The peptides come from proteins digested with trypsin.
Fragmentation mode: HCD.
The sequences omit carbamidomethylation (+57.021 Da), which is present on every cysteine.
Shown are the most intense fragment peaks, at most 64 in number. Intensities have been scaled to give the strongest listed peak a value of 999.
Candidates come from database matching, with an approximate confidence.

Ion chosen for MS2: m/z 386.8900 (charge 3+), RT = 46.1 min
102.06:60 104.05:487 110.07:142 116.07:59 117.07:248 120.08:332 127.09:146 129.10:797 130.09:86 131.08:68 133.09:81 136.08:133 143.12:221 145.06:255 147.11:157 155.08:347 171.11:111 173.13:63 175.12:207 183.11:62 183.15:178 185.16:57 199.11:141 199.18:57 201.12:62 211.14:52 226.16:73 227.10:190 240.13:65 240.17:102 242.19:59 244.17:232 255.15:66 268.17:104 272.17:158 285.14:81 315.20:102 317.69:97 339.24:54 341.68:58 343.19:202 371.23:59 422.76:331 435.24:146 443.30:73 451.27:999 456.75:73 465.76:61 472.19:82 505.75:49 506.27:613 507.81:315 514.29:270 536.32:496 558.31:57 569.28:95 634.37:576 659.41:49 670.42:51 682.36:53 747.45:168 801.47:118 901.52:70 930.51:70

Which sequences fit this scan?
SGLGPIKAYPR (fairly confident)

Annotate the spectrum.
117.07 a2, 127.09 GP-CO internal, 136.08 Y immonium, 143.12 GL-CO internal, 145.06 b2, 155.08 GP internal, 171.11 GL internal, 175.12 y1, 183.15 PI-CO internal, 211.14 PI internal, 240.13 b3-H2O, 242.19 IK internal, 255.15 y2-NH3, 268.17 LGP internal, 272.17 y2, 317.69 y5^2, 339.24 PIK internal, 422.76 y7^2, 435.24 y3, 451.27 y8^2, 506.27 y4, 507.81 y9^2, 536.32 y10^2, 634.37 y5, 747.45 y6, 901.52 y8